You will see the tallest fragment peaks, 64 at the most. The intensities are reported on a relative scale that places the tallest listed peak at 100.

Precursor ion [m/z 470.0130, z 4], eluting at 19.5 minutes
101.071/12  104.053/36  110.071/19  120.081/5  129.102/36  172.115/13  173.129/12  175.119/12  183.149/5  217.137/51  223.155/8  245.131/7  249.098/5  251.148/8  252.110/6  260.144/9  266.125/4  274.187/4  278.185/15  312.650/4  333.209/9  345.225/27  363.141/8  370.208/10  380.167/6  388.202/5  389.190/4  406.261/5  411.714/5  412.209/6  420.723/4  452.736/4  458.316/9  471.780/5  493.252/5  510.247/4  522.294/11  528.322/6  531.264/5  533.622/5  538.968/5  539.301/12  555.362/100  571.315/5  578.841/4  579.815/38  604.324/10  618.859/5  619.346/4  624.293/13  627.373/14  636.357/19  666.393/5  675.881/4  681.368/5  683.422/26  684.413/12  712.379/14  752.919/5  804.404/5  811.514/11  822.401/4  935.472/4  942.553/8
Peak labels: y1 +R 175.119, y2 +V 274.187, y3 +A 345.225, y4 +I 458.316, y5 +P 555.362, y5++ 278.185, y6 +Q 683.422, y7 +K 811.514, y7++ 406.261, y8 +M 942.553, y8++ 471.780, y9++ +I 528.322, y10++ +T 578.841, y11++ +P 627.373, y13++ +HN 752.919, b2 +MI 245.131, b4 +QH 510.247, b5 +N 624.293, b5++ 312.650, b7 +PT 822.401, b8 +I 935.472, y6-NH3 666.393, y11-NH3++ 618.859, y12-NH3++ 675.881, a2 217.137, internal HN 252.110, internal MK 260.144, internal QH 266.125, internal QHN 380.167, internal MKQ 388.202, internal IQHN 493.252, immonium Q 101.071, immonium M 104.053, immonium H 110.071
Best candidate: MIQHNPTIMKQPIAVR (prob. 99%)
PTMs: none; Elemental formula: C82H141N25O21S2; Precursor error: +2.9 ppm; Matched intensity: 61%; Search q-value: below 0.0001; From protein: Arsenate reductase like protein (Celly_3059, F0RDD4); Precursor neutral mass: 1876.023 Da; Order not fixed by the main ion series: M1-I2

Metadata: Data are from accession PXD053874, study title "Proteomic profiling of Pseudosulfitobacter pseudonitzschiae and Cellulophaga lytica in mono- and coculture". The study's record names Cellulophaga lytica and Pseudosulfitobacter pseudonitzschiae. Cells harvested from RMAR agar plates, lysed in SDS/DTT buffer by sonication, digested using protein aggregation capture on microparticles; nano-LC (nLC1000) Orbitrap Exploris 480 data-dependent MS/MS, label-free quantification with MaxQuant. Sample conditions: material: cells from agar colonies; medium: RMAR agar (1.2% agar). Cleavage enzyme: trypsin. MS/MS on Orbitrap Exploris 480, fragmentation by HCD.